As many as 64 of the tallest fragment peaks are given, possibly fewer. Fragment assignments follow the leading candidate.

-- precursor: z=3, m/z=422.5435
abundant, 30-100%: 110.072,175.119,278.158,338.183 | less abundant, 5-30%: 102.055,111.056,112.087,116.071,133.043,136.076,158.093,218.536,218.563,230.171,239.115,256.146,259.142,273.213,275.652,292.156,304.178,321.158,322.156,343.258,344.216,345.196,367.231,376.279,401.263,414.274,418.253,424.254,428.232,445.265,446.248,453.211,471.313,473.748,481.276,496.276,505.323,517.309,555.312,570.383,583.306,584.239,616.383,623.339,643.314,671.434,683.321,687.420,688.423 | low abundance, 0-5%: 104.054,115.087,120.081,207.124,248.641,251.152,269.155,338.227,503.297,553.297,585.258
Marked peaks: {"M immonium": 104.054, "H immonium": 110.072, "R-NH3 immonium": 112.087, "Y immonium": 136.076, "y1-NH3": 158.093, "y1": 175.119, "cleaved tag": 230.171, "internal TH": 239.115, "b3++": 292.156, "y2-NH3": 321.158, "y2": 338.183, "b1": 345.196, "a2": 418.253, "b2-H2O": 428.232, "b2": 446.248, "y3": 453.211, "a3": 555.312, "b3": 583.306, "y5": 683.321}
Best match: [TMT6plex]-DTHVMDYR (0.99)
Mods: a TMT 6/10/11-plex tag on the N-terminus; Monoisotopic mass: 1264.6073 Da; Mass error: +1.1 ppm; Cleavages seen: 6 of 7; Observed mass: 1264.609 Da; Order not shown by the fragments: V4-M5

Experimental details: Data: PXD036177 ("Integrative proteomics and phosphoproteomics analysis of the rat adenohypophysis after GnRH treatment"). Organism(s): Rattus norvegicus. Proteolysis: trypsin. Instrument = Q Exactive HF; fragmentation = HCD.